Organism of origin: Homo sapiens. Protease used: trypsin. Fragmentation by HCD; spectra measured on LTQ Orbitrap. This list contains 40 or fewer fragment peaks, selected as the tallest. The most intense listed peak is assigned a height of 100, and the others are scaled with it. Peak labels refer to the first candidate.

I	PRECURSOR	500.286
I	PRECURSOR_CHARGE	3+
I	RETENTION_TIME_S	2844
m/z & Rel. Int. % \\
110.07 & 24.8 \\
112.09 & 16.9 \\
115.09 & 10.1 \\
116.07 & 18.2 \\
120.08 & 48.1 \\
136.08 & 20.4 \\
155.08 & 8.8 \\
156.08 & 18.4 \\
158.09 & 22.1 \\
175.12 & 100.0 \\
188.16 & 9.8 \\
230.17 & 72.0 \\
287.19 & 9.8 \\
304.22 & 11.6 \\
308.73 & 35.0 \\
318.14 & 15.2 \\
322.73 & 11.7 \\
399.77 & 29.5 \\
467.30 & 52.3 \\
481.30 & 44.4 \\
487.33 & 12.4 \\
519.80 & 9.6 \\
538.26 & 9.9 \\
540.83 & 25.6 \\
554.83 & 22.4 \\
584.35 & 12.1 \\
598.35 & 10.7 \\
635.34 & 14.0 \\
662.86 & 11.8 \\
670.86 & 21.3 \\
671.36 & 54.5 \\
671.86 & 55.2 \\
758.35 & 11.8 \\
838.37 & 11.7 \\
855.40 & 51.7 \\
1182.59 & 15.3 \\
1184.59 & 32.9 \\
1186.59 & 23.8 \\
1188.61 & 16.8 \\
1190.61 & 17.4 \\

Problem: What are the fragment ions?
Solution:
m/z 112.09: Imm-R-NH3
m/z 120.08: Imm-F
m/z 136.08: Imm-Y
m/z 155.08: internal-PG
m/z 158.09: y1-NH3
m/z 175.12: y1
m/z 230.17: whole tag
m/z 287.19: b1
m/z 318.14: internal-PGY
m/z 322.73: b2²⁺
m/z 399.77: b4²⁺
m/z 481.30: b5²⁺
m/z 538.26: y4
m/z 554.83: b6²⁺
m/z 598.35: b7²⁺
m/z 758.35: y6
m/z 838.37: y7-NH3
m/z 855.40: y7

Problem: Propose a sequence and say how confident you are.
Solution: (tmt)-GK(tmt)PGYFSER
Assignment confidence: 99%

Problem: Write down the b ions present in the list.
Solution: b1, b2, b4, b5, b6 and b7.